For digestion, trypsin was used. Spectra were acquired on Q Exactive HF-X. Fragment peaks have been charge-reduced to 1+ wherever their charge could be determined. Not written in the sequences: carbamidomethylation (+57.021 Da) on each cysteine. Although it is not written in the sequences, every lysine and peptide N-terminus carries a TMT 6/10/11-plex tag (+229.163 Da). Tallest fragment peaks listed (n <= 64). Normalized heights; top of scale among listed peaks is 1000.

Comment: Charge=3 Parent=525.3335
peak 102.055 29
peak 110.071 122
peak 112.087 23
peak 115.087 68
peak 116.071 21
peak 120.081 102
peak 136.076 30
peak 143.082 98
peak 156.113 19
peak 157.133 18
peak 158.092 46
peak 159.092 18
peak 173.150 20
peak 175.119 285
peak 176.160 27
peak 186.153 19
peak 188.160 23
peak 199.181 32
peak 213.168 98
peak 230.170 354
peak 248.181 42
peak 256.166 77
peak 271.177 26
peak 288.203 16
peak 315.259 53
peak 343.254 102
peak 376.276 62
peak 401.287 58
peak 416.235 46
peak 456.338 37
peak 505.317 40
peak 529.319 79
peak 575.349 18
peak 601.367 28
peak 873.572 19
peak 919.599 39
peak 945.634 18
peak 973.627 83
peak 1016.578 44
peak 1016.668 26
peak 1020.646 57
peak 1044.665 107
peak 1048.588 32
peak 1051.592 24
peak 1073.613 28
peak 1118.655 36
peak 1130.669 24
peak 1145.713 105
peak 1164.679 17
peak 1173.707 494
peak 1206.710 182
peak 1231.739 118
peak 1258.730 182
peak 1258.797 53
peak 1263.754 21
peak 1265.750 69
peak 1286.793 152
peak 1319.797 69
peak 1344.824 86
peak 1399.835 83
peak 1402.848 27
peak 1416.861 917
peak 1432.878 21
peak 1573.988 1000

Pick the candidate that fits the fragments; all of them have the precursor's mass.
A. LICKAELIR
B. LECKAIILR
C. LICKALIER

(A)

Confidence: almost certain
Interpreted peaks: p (1573.988); b6 (1173.707); tag ion (230.170); y1 (175.119); b7 (1286.793); y8 (1231.739); b5 (1044.665); a6 (1145.713); b1 (343.254); b4 (973.627); y3 (401.287); a1 (315.259); a7 (1258.797); y1-NH3 (158.092); b2 (456.338); y7 (1118.655); immonium E (102.055); y5 (601.367); y2-NH3 (271.177); a5 (1016.668); immonium R-NH3 (112.087); a4 (945.634); y2 (288.203)